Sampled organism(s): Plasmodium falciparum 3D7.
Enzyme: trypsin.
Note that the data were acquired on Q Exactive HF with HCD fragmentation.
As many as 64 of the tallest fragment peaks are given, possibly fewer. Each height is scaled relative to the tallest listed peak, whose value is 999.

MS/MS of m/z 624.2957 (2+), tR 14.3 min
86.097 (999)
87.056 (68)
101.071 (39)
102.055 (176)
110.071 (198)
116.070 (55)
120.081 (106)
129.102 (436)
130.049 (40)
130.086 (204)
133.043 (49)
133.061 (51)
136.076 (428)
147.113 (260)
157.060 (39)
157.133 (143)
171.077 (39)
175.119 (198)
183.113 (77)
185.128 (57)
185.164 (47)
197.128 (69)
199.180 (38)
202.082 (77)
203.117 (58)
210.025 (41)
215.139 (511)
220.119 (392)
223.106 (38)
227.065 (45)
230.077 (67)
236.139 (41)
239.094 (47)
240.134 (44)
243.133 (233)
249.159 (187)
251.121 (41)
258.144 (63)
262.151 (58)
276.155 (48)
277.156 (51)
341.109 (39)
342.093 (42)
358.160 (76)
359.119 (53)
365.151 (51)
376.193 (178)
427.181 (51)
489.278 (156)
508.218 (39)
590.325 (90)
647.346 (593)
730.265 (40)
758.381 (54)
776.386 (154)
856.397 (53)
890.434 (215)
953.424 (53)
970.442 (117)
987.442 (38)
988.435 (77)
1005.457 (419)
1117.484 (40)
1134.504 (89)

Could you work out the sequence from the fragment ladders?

The precursor at m/z 624.2957 with charge 2+ has a neutral mass of 1246.577 Da.

y series, read from the C-terminus, beginning at water plus a proton (19.018):
y1 175.119: +156.101 = R
y2 262.151: +87.032 = S
y3 376.193: +114.042 = N
y4 489.278: +113.085 = L/I
y5 590.325: +101.047 = T
y6 647.346: +57.021 = G
y7 776.386: +129.040 = E
y8 890.434: +114.048 = N
y9 1005.457: +115.023 = D
y10 1134.504: +129.047 = E
Step from the last y ion to MH+: 113.08 = L/I

Stepping through the b ions from the N-terminus, beginning from a proton (1.007):
b2 243.133: +242.126 = possibly E + L/I, or K + N
b3 358.160: +115.027 = D

It matches LEDNEGTINSR, which is 1246.579 Da by calculation. The ladders do not distinguish L from I.

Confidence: 0.99
Peaks accounted for: 175.119 is y1; 262.151 is y2; 376.193 is y3; 489.278 is y4; 590.325 is y5; 647.346 is y6; 776.386 is y7; 890.434 is y8; 1005.457 is y9; 1134.504 is y10; 243.133 is b2; 358.160 is b3; 758.381 is y7-H2O; 987.442 is y9-H2O; 988.435 is y9-NH3; 1117.484 is y10-NH3; 215.139 is a2; 202.082 is int(NS); 230.077 is int(DN); 341.109 is int(EDN-H2O); 359.119 is int(EDN); 86.097 is immonium L/I; 87.056 is immonium N; 102.055 is immonium E